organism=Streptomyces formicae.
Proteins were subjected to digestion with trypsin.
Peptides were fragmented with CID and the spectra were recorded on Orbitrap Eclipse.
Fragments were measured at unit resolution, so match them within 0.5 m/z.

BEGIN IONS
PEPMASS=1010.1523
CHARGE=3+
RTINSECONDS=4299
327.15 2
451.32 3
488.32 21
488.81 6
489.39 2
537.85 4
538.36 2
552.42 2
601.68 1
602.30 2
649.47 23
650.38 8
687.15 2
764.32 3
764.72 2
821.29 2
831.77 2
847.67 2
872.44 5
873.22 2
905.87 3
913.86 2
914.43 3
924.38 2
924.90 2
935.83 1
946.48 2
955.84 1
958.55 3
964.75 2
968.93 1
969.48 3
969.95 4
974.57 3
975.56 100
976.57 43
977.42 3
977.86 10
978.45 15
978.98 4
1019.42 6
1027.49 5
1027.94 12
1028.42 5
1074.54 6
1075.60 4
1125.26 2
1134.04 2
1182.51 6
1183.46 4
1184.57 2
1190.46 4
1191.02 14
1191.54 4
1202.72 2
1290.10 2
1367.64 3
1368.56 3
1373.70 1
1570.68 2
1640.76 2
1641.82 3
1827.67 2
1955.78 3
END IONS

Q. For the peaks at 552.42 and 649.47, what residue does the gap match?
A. The spacing comes out at 97.05. That corresponds to proline (P), residue mass 97.05.

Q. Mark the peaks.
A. [(975.56, "y6"), (976.57, "y6 13C"), (649.47, "y3"), (488.32, "y6(2+)"), (1027.94, "b18(2+)"), (977.86, "b17(2+)"), (650.38, "y3 13C"), (1074.54, "y7"), (1182.51, "b10"), (1019.42, "b9"), (872.44, "b8"), (537.85, "y7(2+)"), (1190.46, "b21(2+)"), (1183.46, "b10 13C"), (1075.60, "y7 13C"), (764.32, "y4"), (958.55, "y6-NH3"), (451.32, "y1"), (1367.64, "b12"), (1202.72, "y8"), (1134.04, "y17-H2O(2+)"), (552.42, "y2"), (1640.76, "b15")]

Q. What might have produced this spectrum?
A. YHVTDAGQFYNASDAWQVPNDPTK[+304.2071] (prob. 99%)